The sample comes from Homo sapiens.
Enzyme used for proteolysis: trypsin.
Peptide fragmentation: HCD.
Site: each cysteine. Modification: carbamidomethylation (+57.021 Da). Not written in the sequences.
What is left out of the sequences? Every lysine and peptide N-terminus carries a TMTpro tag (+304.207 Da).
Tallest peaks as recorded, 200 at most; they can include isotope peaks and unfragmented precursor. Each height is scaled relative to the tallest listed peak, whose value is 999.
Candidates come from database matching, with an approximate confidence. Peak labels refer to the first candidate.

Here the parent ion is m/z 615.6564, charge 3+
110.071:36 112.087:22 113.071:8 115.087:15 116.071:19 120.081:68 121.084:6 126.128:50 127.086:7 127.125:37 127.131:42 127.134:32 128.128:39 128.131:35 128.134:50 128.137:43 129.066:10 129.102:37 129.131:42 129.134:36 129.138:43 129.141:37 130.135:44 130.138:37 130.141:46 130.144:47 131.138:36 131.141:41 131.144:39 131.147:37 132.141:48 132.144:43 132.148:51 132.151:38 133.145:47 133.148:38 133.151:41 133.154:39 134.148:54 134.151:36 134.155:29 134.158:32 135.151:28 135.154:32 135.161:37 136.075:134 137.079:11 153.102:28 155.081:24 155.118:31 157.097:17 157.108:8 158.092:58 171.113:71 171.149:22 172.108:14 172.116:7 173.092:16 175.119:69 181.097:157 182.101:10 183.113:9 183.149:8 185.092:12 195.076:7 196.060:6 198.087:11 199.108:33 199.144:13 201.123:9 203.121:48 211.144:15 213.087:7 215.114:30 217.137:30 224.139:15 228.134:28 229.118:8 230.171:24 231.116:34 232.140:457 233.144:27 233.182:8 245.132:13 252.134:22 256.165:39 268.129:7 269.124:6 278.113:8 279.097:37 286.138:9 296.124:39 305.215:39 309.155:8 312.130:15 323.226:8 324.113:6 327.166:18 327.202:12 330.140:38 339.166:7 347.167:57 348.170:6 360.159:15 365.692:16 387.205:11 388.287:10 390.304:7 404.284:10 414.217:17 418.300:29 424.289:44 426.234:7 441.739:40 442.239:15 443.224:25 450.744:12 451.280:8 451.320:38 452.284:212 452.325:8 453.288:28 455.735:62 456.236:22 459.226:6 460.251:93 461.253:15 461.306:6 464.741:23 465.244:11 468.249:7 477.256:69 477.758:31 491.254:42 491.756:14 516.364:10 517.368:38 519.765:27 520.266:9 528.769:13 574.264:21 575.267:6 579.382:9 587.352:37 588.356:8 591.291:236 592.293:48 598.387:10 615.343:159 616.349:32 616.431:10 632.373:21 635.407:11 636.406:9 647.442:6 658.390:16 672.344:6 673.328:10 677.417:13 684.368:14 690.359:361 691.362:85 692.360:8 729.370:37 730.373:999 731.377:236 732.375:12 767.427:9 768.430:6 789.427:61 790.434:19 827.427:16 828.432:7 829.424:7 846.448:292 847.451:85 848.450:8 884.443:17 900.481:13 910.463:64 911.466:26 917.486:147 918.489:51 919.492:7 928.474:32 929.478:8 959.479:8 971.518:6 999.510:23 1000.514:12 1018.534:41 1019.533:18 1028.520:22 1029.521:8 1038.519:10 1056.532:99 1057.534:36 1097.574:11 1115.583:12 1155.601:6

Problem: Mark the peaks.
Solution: y1 +R at 175.119, y2 +G at 232.140, y3 +D at 347.167, y4 +L at 460.251, y5 +M at 591.291, y6 +V at 690.359, y7 +V at 789.427, y8 +G at 846.448, y9 +A at 917.486, y10 +T at 1018.534, y11 +P at 1115.583, b1 +F at 452.284, b3 +YD at 730.373, b4 +P at 827.427, b5 +T at 928.474, b6 +A at 999.510, b7 +G at 1056.532, b8 +V at 1155.601, y1-H2O at 157.108, y1-NH3 at 158.092, y2-NH3 at 215.114, y3-NH3 at 330.140, y4-H2O at 442.239, y4-NH3 at 443.224, y5-NH3 at 574.264, y6-H2O at 672.344, y6-NH3 at 673.328, y8-NH3 at 829.424, y11-H2O at 1097.574, b5-H2O at 910.463, b7-H2O at 1038.519, a1 at 424.289, a2 at 587.352, a5 at 900.481, a6 at 971.518, int. AG at 129.066, int. GV-CO at 129.102, int. TA-H2O at 155.081, int. GV at 157.097, int. PT-CO at 171.113, int. VV-CO at 171.149, int. TA at 173.092, int. PT-H2O at 181.097, int. DP-CO at 185.092, int. PT at 199.108, int. VV at 199.144, int. LD-CO at 201.123, int. VM-CO at 203.121, int. DP at 213.087, int. ML-CO at 217.137, int. AGV at 228.134, int. LD at 229.118, int. VM at 231.116, int. ML at 245.132, int. GVV at 256.165, int. YD at 279.097, int. LDG at 286.138, int. PTAG at 327.166, int. AGVV at 327.202, int. MLD at 360.159, int. GVVM at 387.205, int. PTAGV at 426.234, int. VMLD at 459.226, immonium R-NH3 at 112.087, immonium F at 120.081, immonium Y at 136.075, tag ion at 305.215, reporter ion at 126.128, reporter ion at 127.125, reporter ion at 127.131, reporter ion at 127.134, reporter ion at 128.128, reporter ion at 128.131, reporter ion at 128.134, reporter ion at 128.137, reporter ion at 129.131, reporter ion at 129.134, reporter ion at 129.138, reporter ion at 129.141, reporter ion at 130.135, reporter ion at 130.138, reporter ion at 130.141, reporter ion at 130.144, reporter ion at 131.138, reporter ion at 131.141, reporter ion at 131.144, reporter ion at 131.147, reporter ion at 132.141, reporter ion at 132.144, reporter ion at 132.148, reporter ion at 132.151, reporter ion at 133.145, reporter ion at 133.148, reporter ion at 133.151, reporter ion at 133.154, reporter ion at 134.148, reporter ion at 134.151, reporter ion at 134.155, reporter ion at 134.158, reporter ion at 135.151, reporter ion at 135.154, reporter ion at 135.161, immonium F M+1 at 121.084, immonium Y M+1 at 137.079, int. PT-CO M+1 at 172.116, int. PT-H2O M+1 at 182.101, y2 M+1 at 233.144, y3 M+1 at 348.170, b1 M+1 at 453.288, y4 M+1 at 461.253, y5-NH3 M+1 at 575.267, a2 M+1 at 588.356, y5 M+1 at 592.293, y6 M+1 at 691.362, y6 M+2 at 692.360, b3 M+1 at 731.377, b3 M+2 at 732.375, y7 M+1 at 790.434, b4 M+1 at 828.432, y8 M+1 at 847.451, y8 M+2 at 848.450, b5-H2O M+1 at 911.466, y9 M+1 at 918.489, y9 M+2 at 919.492, b5 M+1 at 929.478, b6 M+1 at 1000.514, y10 M+1 at 1019.533, b7 M+1 at 1057.534

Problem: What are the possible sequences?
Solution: {"FYDPTAGVVMLDGR": "99%"}

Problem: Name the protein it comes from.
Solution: Mitochondrial potassium channel ATP-binding subunit (ABCB8, Q9NUT2), residues 523 to 536.

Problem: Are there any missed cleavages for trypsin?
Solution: None.

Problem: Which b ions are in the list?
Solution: b1, b3, b4, b5, b6, b7 and b8.